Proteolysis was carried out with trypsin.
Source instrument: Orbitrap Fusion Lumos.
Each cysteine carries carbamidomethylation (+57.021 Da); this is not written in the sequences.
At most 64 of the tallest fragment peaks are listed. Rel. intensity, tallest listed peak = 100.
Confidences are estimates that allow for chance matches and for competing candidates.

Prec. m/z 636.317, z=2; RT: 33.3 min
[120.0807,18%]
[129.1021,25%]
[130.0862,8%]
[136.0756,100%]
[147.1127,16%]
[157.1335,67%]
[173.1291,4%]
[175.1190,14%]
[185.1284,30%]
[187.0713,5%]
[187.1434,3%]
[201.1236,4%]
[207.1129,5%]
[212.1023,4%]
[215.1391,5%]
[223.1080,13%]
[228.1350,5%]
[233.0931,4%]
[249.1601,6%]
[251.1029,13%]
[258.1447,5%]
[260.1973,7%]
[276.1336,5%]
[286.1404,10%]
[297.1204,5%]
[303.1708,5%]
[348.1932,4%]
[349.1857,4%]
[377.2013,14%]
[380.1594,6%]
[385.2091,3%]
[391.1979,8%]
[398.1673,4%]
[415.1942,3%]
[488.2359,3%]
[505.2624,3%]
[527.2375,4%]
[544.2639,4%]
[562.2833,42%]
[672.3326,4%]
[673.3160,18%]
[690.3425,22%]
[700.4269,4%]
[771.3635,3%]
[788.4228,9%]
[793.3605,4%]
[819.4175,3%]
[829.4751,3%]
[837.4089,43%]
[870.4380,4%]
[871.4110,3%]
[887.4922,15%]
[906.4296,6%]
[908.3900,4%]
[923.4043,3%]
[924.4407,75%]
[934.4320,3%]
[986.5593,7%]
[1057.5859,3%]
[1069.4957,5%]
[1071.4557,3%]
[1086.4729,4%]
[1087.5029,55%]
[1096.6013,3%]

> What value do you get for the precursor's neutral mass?
In daltons, 1270.619, from (m/z − 1.00728) × 2.

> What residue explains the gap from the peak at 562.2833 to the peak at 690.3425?
The gap is 128.0592, which matches glutamine (Q), residue mass 128.0586.

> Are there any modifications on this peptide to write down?
No modifications to list.

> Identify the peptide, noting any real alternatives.
ALYSFQGQTEK - 0.99

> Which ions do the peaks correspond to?
120.0807 = imm. F | 129.1021 = y1-18 | 130.0862 = y1-17 | 136.0756 = imm. Y | 147.1127 = y1 | 157.1335 = a2 | 185.1284 = b2 | 223.1080 = int YS-28 | 233.0931 = int YS-18 | 251.1029 = int YS | 258.1447 = y2-18 | 276.1336 = int FQ | 348.1932 = b3 | 377.2013 = y3 | 415.1942 = int QGQT | 488.2359 = y4-17 | 505.2624 = y4 | 562.2833 = y5 | 672.3326 = y6-18 | 673.3160 = y6-17 | 690.3425 = y6 | 837.4089 = y7 | 906.4296 = y8-18 | 924.4407 = y8 | 1069.4957 = y9-18 | 1087.5029 = y9

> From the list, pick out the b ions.
b2 and b3.

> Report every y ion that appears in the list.
y1, y3, y4, y5, y6, y7, y8 and y9.